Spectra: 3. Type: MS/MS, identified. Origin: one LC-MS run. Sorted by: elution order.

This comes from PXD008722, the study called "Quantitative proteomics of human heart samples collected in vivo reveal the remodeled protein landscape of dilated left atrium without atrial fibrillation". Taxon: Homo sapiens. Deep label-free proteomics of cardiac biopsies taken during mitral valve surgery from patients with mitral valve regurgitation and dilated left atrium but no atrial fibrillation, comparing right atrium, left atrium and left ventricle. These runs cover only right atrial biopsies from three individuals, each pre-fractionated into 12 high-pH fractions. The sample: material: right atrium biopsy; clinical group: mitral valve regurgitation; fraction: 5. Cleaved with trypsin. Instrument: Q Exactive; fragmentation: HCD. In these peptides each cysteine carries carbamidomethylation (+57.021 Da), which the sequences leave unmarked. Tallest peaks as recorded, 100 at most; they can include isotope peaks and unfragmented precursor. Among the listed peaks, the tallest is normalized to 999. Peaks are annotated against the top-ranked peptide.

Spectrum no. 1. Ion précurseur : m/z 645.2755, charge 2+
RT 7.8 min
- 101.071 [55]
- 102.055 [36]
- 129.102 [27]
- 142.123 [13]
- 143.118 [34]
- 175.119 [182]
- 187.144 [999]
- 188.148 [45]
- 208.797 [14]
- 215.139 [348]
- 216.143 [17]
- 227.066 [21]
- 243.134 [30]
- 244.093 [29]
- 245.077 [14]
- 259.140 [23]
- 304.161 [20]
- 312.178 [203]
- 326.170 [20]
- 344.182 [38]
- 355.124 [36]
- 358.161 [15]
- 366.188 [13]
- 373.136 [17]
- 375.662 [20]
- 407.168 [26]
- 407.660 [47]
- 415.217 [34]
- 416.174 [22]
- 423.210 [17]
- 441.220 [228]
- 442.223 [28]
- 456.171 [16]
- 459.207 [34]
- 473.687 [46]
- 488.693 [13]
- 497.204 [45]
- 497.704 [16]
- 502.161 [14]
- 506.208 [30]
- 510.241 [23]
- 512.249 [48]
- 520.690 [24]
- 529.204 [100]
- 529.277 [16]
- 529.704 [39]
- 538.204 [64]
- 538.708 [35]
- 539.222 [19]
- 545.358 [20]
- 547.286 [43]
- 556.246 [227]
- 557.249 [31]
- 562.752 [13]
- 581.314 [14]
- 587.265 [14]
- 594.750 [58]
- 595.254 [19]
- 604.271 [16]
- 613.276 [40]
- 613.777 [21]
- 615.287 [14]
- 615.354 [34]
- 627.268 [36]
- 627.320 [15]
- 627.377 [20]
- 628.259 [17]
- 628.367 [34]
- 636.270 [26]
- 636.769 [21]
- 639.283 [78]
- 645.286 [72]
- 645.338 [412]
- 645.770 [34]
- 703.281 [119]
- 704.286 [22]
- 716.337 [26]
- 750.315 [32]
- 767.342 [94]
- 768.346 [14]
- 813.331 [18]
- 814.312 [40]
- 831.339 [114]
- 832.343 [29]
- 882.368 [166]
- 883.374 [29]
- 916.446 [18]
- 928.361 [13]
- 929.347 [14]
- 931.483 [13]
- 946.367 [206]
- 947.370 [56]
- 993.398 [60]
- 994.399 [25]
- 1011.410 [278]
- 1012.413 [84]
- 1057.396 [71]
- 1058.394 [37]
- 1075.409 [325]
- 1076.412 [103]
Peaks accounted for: 175.119 [y1]; 312.178 [y2]; 441.220 [y3]; 556.246 [y4]; 703.281 [y5]; 831.339 [y6]; 416.174 [y6^2]; 946.367 [y7]; 473.687 [y7^2]; 1075.409 [y8]; 538.204 [y8^2]; 594.750 [y9^2]; 215.139 [b2]; 344.182 [b3]; 459.207 [b4]; 587.265 [b5]; 423.210 [y3-H2O]; 539.222 [y4-NH3]; 639.283 [y5-CH4SO]; 767.342 [y6-CH4SO]; 813.331 [y6-H2O]; 814.312 [y6-NH3]; 407.168 [y6-H2O^2]; 407.660 [y6-NH3^2]; 882.368 [y7-CH4SO]; 928.361 [y7-H2O]; 929.347 [y7-NH3]; 1011.410 [y8-CH4SO]; 1057.396 [y8-H2O]; 506.208 [y8-CH4SO^2]; 529.204 [y8-H2O^2]; 562.752 [y9-CH4SO^2]; 326.170 [b3-H2O]; 187.144 [a2]; 613.276 [precursor-CH4SO^2]; 636.270 [precursor-H2O^2]; 227.066 [int. ED-H2O]; 243.134 [int. LE]; 244.093 [int. DQ]; 245.077 [int. ED]; 355.124 [int. EDQ-H2O]; 358.161 [int. LED]; 373.136 [int. EDQ]; 101.071 [immonium Q]; 102.055 [immonium E]; 188.148 [a2 13C]; 216.143 [b2 13C]; 442.223 [y3 13C]; 529.704 [y8-H2O^2 13C]; 538.708 [y8^2 13C]; 557.249 [y4 13C]; 595.254 [y9^2 13C]; 613.777 [precursor-CH4SO^2 13C]; 636.769 [precursor-H2O^2 13C]; 704.286 [y5 13C]; 768.346 [y6-CH4SO 13C]; 832.343 [y6 13C]; 883.374 [y7-CH4SO 13C]; 947.370 [y7 13C]; 1012.413 [y8-CH4SO 13C]; 1058.394 [y8-H2O 13C]; 1076.412 [y8 13C]
Peptide matches:
1. TLEDQM(ox)N(deam)EHR, probability 99%

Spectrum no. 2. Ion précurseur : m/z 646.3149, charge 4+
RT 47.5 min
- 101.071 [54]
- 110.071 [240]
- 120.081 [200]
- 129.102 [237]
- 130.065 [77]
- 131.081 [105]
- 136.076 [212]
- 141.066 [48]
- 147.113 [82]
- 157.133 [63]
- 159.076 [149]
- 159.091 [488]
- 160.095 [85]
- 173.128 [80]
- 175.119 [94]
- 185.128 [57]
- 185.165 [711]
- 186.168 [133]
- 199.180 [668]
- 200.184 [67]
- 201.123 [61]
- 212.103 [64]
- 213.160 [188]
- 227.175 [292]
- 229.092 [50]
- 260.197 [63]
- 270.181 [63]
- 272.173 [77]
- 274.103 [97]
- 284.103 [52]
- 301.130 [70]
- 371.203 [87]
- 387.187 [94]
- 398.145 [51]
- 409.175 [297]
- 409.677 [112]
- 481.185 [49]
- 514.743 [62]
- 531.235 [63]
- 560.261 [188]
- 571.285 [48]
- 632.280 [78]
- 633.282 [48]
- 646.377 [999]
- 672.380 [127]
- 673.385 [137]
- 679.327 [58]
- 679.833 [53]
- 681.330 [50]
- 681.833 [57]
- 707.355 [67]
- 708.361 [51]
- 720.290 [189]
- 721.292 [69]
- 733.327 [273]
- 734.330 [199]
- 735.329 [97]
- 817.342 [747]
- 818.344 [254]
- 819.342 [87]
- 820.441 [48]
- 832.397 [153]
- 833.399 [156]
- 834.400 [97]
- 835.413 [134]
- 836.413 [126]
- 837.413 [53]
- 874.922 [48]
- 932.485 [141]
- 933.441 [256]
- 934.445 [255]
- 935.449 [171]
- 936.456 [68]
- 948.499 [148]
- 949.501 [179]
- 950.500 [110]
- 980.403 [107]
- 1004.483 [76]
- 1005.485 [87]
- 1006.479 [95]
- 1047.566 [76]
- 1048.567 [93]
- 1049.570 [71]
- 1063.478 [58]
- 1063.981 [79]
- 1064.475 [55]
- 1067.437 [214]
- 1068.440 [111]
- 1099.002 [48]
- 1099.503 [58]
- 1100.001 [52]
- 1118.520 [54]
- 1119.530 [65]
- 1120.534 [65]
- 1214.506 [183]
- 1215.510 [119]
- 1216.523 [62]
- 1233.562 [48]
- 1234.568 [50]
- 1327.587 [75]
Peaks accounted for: 175.119 [y1]; 272.173 [y2]; 560.261 [y4]; 720.290 [y5]; 817.342 [y6]; 409.175 [y6^2]; 980.403 [y7]; 1067.437 [y8]; 1214.506 [y9]; 1327.587 [y10]; 874.922 [y14^2]; 1063.478 [y17^2]; 1099.002 [y18^2]; 1234.568 [y21^2]; 227.175 [b2]; 833.399 [b8]; 199.180 [a2]; 274.103 [int. SAD]; 101.071 [immonium Q]; 110.071 [immonium H]; 120.081 [immonium F]; 136.076 [immonium Y]; 200.184 [a2 13C]; 409.677 [y6^2 13C]; 721.292 [y5 13C]; 818.344 [y6 13C]; 819.342 [y6 13C2]; 834.400 [b8 13C]; 1063.981 [y17^2 13C]; 1064.475 [y17^2 13C2]; 1068.440 [y8 13C]; 1099.503 [y18^2 13C]; 1100.001 [y18^2 13C2]; 1215.510 [y9 13C]; 1216.523 [y9 13C2]
Peptide matches:
1. LLASADDFGKVHLFSYPCCQPR via the M+1 peak, probability 99%

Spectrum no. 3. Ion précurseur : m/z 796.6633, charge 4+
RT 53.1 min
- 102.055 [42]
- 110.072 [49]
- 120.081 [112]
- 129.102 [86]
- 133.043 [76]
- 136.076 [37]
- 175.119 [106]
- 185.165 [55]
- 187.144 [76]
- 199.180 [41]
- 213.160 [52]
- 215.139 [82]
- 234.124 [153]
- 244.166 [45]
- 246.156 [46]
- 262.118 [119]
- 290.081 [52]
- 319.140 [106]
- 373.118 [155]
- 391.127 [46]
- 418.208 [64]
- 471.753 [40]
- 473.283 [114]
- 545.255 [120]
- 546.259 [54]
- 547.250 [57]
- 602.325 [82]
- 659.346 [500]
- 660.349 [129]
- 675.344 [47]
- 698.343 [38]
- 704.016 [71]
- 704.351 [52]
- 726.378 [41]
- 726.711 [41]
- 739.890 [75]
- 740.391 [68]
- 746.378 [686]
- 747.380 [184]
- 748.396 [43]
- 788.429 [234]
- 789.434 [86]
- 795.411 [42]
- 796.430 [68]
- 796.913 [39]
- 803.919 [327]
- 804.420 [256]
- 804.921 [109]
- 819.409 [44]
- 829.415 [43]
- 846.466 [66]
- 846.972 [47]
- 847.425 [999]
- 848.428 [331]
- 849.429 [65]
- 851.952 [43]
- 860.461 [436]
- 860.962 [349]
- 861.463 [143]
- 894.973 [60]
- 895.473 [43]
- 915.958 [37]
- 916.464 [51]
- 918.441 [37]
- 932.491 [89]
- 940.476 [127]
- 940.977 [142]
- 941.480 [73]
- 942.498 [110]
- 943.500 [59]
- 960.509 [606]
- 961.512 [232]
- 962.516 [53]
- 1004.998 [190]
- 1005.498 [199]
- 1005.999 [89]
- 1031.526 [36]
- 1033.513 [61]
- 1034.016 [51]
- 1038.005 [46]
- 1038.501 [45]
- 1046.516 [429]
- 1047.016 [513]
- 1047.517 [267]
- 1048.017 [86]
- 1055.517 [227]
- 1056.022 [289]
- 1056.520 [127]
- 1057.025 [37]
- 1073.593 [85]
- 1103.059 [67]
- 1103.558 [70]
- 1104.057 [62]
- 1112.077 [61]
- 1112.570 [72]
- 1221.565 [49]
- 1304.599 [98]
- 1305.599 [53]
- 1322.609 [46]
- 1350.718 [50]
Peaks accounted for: 175.119 [y1]; 246.156 [y2]; 473.283 [y4]; 602.325 [y5]; 659.346 [y6]; 746.378 [y7]; 847.425 [y8]; 960.509 [y9]; 1073.593 [y10]; 262.118 [b2]; 319.140 [b3]; 418.208 [b4]; 547.250 [b5]; 675.344 [b6]; 788.429 [b7]; 1350.718 [b12]; 739.890 [b13^2]; 803.919 [b14^2]; 860.461 [b15^2]; 940.476 [b16^2]; 1004.998 [b17^2]; 1055.517 [b18^2]; 704.016 [b18^3]; 829.415 [y8-H2O]; 942.498 [y9-H2O]; 471.753 [y9-H2O^2]; 1033.513 [y18-NH3^2]; 851.952 [b15-NH3^2]; 1046.516 [b18-H2O^2]; 1103.059 [b19-H2O^2]; 234.124 [a2]; 187.144 [int. TI-CO]; 215.139 [int. TI]; 290.081 [int. CE]; 373.118 [int. CET-H2O]; 391.127 [int. CET]; 102.055 [immonium E]; 110.072 [immonium H]; 120.081 [immonium F]; 133.043 [immonium C(cam)]; 660.349 [y6 13C]; 704.351 [b18^3 13C]; 740.391 [b13^2 13C]; 747.380 [y7 13C]; 789.434 [b7 13C]; 804.420 [b14^2 13C]; 804.921 [b14^2 13C2]; 848.428 [y8 13C]; 849.429 [y8 13C2]; 860.962 [b15^2 13C]; 861.463 [b15^2 13C2]; 940.977 [b16^2 13C]; 941.480 [b16^2 13C2]; 943.500 [y9-H2O 13C]; 961.512 [y9 13C]; 962.516 [y9 13C2]; 1005.498 [b17^2 13C]; 1005.999 [b17^2 13C2]; 1034.016 [y18-NH3^2 13C]; 1047.016 [b18-H2O^2 13C]; 1047.517 [b18-H2O^2 13C2]; 1048.017 [b18-H2O^2 13C3]; 1056.022 [b18^2 13C]; 1056.520 [b18^2 13C2]; 1057.025 [b18^2 13C3]; 1103.558 [b19-H2O^2 13C]; 1104.057 [b19-H2O^2 13C2]
Peptide matches:
1. NFGVEKIPQSHIQQICETILTSGENLAR via the M+1 peak, probability 99%